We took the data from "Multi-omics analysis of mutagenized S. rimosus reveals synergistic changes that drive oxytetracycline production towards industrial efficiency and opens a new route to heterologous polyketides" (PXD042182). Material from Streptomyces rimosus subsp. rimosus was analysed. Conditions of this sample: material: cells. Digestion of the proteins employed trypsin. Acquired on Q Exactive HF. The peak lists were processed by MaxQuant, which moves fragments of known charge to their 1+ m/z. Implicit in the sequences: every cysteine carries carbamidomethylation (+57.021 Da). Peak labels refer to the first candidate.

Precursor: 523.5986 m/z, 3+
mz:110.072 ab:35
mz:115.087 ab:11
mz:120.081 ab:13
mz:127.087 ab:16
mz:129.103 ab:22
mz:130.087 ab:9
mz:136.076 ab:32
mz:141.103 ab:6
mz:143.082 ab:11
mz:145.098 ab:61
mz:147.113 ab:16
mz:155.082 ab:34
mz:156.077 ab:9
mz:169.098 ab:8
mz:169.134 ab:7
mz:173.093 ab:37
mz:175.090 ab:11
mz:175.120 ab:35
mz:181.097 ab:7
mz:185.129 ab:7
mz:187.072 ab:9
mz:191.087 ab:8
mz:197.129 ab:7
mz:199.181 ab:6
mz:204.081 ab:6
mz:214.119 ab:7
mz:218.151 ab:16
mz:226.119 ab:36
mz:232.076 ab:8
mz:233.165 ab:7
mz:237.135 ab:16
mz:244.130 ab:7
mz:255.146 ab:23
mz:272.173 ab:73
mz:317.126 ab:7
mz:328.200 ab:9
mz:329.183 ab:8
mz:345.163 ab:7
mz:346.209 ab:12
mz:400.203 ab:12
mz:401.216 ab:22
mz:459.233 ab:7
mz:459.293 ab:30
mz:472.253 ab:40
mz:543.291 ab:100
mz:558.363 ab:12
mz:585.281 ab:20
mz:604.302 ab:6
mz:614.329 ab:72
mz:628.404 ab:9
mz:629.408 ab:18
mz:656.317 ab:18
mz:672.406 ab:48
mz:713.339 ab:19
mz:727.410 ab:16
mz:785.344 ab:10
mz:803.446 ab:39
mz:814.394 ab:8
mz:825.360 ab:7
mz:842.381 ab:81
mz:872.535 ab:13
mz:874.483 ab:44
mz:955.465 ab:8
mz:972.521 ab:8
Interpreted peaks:
110.072 → Imm-H
115.087 → internal AA-CO
136.076 → Imm-Y
143.082 → internal AA
175.120 → y1
185.129 → internal LA
187.072 → internal GE
214.119 → internal AAA
237.135 → b2
255.146 → y2-NH3
272.173 → y2
400.203 → b3
401.216 → y3
472.253 → y4
543.291 → y5
585.281 → b5
614.329 → y6
656.317 → b6
713.339 → b7
727.410 → y7
825.360 → b8-NH3
842.381 → b8
955.465 → b9
Sequences that fit:
1) VHYANAGELAAAEPR (0.99)
Calculated monoisotopic mass: 1567.7743 Da
Explained intensity: 51%
Protein: HIT-like protein (SRIMR7_27430, A0ABY3ZBR8)
Protein's organism: Streptomyces rimosus
Observed mass: 1567.774 Da